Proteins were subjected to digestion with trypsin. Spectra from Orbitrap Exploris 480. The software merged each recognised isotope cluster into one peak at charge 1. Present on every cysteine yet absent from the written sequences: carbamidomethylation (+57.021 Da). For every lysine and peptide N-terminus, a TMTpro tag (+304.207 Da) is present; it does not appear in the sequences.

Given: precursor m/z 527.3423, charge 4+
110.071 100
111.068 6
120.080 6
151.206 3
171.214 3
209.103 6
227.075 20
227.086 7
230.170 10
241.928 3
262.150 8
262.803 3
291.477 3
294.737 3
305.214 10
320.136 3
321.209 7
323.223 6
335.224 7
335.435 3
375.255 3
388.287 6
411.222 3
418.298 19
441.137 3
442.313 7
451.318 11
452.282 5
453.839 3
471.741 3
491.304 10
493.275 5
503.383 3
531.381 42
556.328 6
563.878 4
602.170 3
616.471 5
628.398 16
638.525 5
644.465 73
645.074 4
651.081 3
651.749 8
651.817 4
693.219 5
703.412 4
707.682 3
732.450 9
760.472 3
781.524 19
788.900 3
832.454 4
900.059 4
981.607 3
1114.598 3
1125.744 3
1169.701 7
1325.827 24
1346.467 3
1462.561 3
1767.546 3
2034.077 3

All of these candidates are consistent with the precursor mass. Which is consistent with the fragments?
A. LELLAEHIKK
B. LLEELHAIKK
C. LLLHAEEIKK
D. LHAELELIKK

C, that is, LLLHAEEIKK.

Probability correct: 99%
Fragment ions: {"y1": 451.318, "y2^2": 442.313, "y4": 1125.744, "y6": 1325.827, "b1": 418.298, "b2": 531.381, "b3": 644.465, "b4": 781.524, "b6": 981.607, "b6^2": 491.304, "a2": 503.383, "a3": 616.471, "HA internal": 209.103, "imm H": 110.071, "whole tag": 305.214}